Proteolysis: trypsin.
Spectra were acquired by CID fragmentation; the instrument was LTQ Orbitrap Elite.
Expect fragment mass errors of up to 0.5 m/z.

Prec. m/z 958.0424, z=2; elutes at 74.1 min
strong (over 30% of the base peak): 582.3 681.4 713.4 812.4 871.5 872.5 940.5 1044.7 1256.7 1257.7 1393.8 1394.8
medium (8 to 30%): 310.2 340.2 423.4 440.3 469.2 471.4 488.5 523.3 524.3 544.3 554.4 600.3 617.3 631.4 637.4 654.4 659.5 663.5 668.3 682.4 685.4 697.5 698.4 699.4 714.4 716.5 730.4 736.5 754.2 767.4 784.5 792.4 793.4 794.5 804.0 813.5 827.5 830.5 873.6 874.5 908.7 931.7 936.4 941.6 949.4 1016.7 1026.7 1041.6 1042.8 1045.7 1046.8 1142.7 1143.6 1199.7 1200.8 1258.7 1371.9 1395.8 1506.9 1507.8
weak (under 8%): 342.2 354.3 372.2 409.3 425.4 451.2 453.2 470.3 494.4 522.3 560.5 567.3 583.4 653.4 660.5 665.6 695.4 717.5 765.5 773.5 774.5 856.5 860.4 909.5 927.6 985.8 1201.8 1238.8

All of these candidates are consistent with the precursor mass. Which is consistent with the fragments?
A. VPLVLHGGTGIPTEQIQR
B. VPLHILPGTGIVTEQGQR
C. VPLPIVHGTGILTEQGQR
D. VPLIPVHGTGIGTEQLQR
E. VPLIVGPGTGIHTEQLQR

Choose A, VPLVLHGGTGIPTEQIQR.

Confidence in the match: 99%
Fragment assignments: {"y4": 544.3, "y6": 774.5, "y7": 871.5, "y9": 1041.6, "y10": 1142.7, "y11": 1199.7, "y11++": 600.3, "y12": 1256.7, "y13": 1393.8, "y13++": 697.5, "y14": 1506.9, "y14++": 754.2, "y17++": 908.7, "b3": 310.2, "b4": 409.3, "b5": 522.3, "b6": 659.5, "b7": 716.5, "b8": 773.5, "b10": 931.7, "b11": 1044.7, "b14": 1371.9, "y12-H2O": 1238.8, "b9-H2O": 856.5, "b11-H2O": 1026.7, "a5": 494.4, "a6": 631.4, "a11": 1016.7, "precursor-H2O++": 949.4, "b6 isotope": 660.5, "b7 isotope": 717.5, "y7 isotope": 872.5, "y9 isotope": 1042.8, "b11 isotope": 1045.7, "y10 isotope": 1143.6, "y11 isotope": 1200.8, "y12 isotope": 1257.7, "y13 isotope": 1394.8, "y14 isotope": 1507.8}